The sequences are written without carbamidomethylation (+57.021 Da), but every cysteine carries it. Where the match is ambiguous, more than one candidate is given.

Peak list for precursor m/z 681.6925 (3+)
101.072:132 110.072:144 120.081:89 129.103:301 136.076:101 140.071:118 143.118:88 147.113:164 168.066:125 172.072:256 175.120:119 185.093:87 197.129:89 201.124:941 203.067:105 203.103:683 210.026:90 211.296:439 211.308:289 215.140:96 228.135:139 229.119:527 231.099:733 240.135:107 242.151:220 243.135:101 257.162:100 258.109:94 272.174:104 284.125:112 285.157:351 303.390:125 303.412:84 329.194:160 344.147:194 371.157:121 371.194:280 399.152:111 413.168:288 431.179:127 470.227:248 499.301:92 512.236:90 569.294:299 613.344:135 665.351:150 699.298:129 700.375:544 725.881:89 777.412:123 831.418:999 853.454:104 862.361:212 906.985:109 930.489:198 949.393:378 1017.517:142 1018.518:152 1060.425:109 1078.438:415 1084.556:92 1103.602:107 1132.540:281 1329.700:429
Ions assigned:
y_5+: 569.294
y_7+: 853.454
y_9+: 1103.602
y_11+: 1329.700
y_11++: 665.351
y_15++: 906.985
b_2+: 231.099
y_2-H2O+: 228.135
y_2-NH3+: 229.119
b_13-H2O++: 777.412
a_2+: 203.103
int. ELQ: 371.194
imm Q: 101.072
imm H: 110.072
Peptide: TELQEIPEHLRQPPEQV
Confidence in the match: very likely, 90%
Chemical formula: C89H143N25O30
Precursor mass error: +6.1 ppm
Bond coverage: 5 of 16
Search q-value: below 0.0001
Measured neutral mass: 2042.056 Da
Order not shown by the fragments: T1-E2, L3-I6, P7-E8, H9-L10, R11-Q12, P13-V17

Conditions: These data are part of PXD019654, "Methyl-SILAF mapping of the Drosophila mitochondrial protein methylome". The biological source of the sample is Drosophila melanogaster. Proteins were digested with trypsin. Dissociation method: HCD.